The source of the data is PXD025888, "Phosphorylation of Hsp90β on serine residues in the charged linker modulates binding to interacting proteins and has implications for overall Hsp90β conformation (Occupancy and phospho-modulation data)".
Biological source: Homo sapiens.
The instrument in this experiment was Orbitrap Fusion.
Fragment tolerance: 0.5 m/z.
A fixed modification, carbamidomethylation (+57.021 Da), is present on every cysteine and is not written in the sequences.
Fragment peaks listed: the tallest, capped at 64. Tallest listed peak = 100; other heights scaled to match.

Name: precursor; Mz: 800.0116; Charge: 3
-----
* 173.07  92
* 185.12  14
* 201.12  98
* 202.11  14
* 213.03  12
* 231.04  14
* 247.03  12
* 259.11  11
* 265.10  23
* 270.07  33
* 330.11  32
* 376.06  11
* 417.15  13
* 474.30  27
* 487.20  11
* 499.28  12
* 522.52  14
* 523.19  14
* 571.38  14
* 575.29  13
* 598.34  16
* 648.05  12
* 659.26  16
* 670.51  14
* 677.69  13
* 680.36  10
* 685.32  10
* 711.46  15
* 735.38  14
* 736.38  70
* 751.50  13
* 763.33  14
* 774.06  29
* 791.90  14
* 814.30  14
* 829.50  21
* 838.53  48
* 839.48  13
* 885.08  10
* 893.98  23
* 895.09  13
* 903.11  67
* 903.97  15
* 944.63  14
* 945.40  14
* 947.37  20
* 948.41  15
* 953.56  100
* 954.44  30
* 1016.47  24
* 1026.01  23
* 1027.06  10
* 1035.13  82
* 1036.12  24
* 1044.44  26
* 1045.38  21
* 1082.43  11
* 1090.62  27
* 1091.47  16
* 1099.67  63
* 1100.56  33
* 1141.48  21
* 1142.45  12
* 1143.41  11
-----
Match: AEEYTEETEER(+10)EESTTGFDK(+8) (high)
Mods: a heavy SILAC label on R11 and a heavy SILAC label on K20; Chemical formula: C86[13C]12H146N18[15N]6O45; Calculated monoisotopic mass: 2397.0099 Da; Precursor mass error: +1.3 ppm; Protein's organism: Homo sapiens
Fragment ions:
173.07: a2
201.12: b2
270.07: y2
330.11: b3
417.15: y3
474.30: y4
575.29: y5
659.26: y11²⁺ or y6-NH3
763.33: y7
774.06: y13²⁺
838.53: y14²⁺
903.11: y15²⁺
953.56: y16²⁺
1035.13: y17²⁺
1082.43: b9
1099.67: y18²⁺